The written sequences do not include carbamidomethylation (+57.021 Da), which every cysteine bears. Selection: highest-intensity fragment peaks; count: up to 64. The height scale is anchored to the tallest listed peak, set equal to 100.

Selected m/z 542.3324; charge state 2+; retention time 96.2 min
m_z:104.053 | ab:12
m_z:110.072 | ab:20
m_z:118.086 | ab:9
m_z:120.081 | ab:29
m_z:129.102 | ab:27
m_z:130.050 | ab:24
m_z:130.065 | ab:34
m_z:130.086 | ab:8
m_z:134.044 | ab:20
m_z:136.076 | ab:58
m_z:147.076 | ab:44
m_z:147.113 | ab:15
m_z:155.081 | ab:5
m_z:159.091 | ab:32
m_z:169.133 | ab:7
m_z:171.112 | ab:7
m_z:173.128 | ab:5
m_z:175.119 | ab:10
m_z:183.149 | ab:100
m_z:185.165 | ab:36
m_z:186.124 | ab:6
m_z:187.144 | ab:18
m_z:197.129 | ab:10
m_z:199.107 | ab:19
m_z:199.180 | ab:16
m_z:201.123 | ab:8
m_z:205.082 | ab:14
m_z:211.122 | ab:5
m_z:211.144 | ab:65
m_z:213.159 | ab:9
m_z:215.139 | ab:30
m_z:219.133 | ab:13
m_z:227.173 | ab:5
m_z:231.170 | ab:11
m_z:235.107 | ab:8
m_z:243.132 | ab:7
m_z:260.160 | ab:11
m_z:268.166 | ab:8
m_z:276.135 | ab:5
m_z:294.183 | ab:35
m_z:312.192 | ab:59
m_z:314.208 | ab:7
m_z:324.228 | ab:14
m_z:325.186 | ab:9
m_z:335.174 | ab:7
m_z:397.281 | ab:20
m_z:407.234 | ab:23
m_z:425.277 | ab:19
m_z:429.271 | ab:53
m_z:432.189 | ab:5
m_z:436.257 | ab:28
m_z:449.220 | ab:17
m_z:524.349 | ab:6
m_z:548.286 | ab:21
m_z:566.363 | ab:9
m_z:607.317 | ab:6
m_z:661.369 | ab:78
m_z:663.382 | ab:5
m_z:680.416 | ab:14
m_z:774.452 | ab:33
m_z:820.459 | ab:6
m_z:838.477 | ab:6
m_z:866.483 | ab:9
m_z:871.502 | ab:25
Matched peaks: 147.113 [y(1)], 335.174 [y(3)], 449.220 [y(4)], 548.286 [y(5)], 661.369 [y(6)], 774.452 [y(7)], 871.502 [y(8)], 436.257 [y(8)^2+], 213.159 [b(2)], 129.102 [y(1)-H2O], 130.086 [y(1)-NH3], 432.189 [y(4)-NH3], 185.165 [a(2)], 324.228 [internal PIL], 104.053 [M immonium]
Rank 1: LVPILVNGMK - 99%
PTMs: none | Theoretical neutral mass: 1082.6522 Da | Matched intensity: 26% | Cleavages seen: 7 of 9 | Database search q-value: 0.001 | Order not fixed by the main ion series: L1-V2, G8-M9

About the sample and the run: Taxonomy: Dreissena rostriformis bugensis. Digestive gland lysed in urea/thiourea/CHAPS buffer, sonicated, reduced, alkylated and trypsin-digested in solution; nano-LC on PepMap C18 (50 cm) with 170 min gradient; Q Exactive HF-X data-dependent acquisition, top 15. Sample details: material: digestive gland. For digestion, trypsin was used. Instrument: Q Exactive HF-X.